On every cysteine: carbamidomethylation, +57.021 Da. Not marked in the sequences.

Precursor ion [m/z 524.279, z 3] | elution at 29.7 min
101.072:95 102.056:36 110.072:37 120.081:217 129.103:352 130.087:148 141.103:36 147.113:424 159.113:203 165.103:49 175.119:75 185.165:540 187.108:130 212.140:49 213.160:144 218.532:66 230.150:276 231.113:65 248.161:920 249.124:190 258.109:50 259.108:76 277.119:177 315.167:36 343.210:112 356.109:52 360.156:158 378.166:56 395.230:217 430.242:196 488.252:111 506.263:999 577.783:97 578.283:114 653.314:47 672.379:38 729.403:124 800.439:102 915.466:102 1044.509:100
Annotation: y1 +R at 175.119; y3 +PA at 343.210; y4 +S at 430.242; y5 +K[+114.0429] at 672.379; y6 +G at 729.403; y7 +A at 800.439; y8 +D at 915.466; y9 +E at 1044.509; b2 +LV at 213.160; y10-18(2+) at 577.783; a2 at 185.165; internal SVQ at 315.167; Q immonium at 101.072; E immonium at 102.056; y10-18(2+) M+1 at 578.283
Proposed sequence: LVSVQEDAGK[+114.0429]SPAR
ID confidence: 0.99
Modified residues: a diglycine remnant of ubiquitin on K10
Calculated mass: 1569.8111 Da
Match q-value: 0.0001
From protein: 1-phosphatidylinositol 3-phosphate 5-kinase (PIKFYVE, Q9Y2I7)
Observed mass: 1569.815 Da
Order taken from the database: L1-V2, S3-Q5, P12-A13

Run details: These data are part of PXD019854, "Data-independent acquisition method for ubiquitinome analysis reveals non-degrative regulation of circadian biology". Taxonomy: Homo sapiens. Recorded for this sample: strain: U2OS; material: cells; treatment: MG132 (proteasome inhibitor); dose: 10 µM; time: 4 h; medium: DMEM with 10% fetal bovine serum; extract: diGly (K-ε-GG) antibody enrichment; fraction: pool P2. For digestion, trypsin was used. Spectra from Q Exactive, fragmentation method HCD.